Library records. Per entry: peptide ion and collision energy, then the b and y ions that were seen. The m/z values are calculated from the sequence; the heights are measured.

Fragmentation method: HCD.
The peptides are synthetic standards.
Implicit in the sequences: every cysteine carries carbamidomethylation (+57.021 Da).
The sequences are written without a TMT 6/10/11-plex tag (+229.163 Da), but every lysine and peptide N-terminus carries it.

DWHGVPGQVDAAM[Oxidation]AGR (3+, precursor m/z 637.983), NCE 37
(175.119, 6) = y1; (232.140, 3) = y2; (303.178, 6) = y3
(334.671, 69) = b3^2; (345.197, 31) = b1; (363.182, 100) = b4^2
(412.716, 11) = b5^2; (450.213, 3) = y4; (489.753, 3) = b7^2
(521.250, 6) = y5; (531.276, 16) = b2; (544.761, 6) = y11^2
(553.783, 2) = b8^2; (592.287, 14) = y6; (594.296, 2) = y12^2
(668.335, 16) = b3; (707.314, 21) = y7; (725.357, 60) = b4
(806.383, 11) = y8; (824.425, 28) = b5; (934.441, 3) = y9
(991.463, 9) = y10; (1088.515, 9) = y11

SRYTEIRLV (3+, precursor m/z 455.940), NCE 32
(118.086, 17) = y1; (237.155, 50) = b2^2; (433.732, 100) = b5^2
(490.274, 33) = b6^2; (500.355, 67) = y4; (629.398, 33) = y5
(730.446, 17) = y6

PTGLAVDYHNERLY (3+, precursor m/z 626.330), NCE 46
(182.081, 6) = y1; (295.165, 3) = y2; (327.223, 2) = b1
(416.209, 5) = y6^2; (428.271, 20) = b2; (451.266, 13) = y3
(485.292, 100) = b3; (580.309, 9) = y4; (598.376, 74) = b4
(669.413, 42) = b5; (694.352, 31) = y5; (768.482, 4) = b6
(831.411, 11) = y6; (883.509, 16) = b7; (994.474, 6) = y7
(1109.501, 2) = y8

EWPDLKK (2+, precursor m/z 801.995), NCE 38
(359.213, 100) = b1; (376.276, 25) = y1; (481.326, 2) = y4^2
(529.852, 23) = y5^2; (545.292, 37) = b2; (614.361, 7) = b6^2
(622.892, 19) = y6^2; (642.345, 2) = b3; (733.534, 12) = y2
(757.372, 30) = b4; (846.618, 36) = y3; (870.456, 5) = b5
(961.645, 5) = y4; (1058.697, 36) = y5; (1227.714, 4) = b6
(1244.777, 10) = y6

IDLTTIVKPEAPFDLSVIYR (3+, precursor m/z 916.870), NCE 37
(175.119, 21) = y1; (338.182, 5) = y2; (343.254, 20) = b1
(451.266, 4) = y3; (458.281, 51) = b2; (550.335, 3) = y4
(555.303, 1) = y9^2; (571.365, 14) = b3; (637.367, 6) = y5
(671.939, 100) = b8^2; (750.451, 55) = y6; (773.461, 24) = b5
(784.987, 35) = b10^2; (820.505, 28) = b11^2; (865.478, 6) = y7
(882.498, 24) = y13^2; (886.545, 22) = b6; (932.033, 10) = y14^2
(942.566, 4) = b13^2; (985.613, 20) = b7; (988.575, 5) = y15^2
(1000.079, 33) = b14^2; (1012.546, 3) = y8; (1039.098, 6) = y16^2
(1056.621, 4) = b15^2; (1089.622, 9) = y17^2; (1100.137, 10) = b16^2
(1109.599, 31) = y9; (1146.164, 12) = y18^2; (1149.672, 5) = b17^2
(1180.636, 22) = y10; (1203.678, 12) = y19^2; (1206.214, 4) = b18^2
(1287.745, 4) = b19^2; (1309.679, 5) = y11; (1342.871, 3) = b8
(1406.731, 82) = y12; (1763.989, 6) = y13; (1863.058, 2) = y14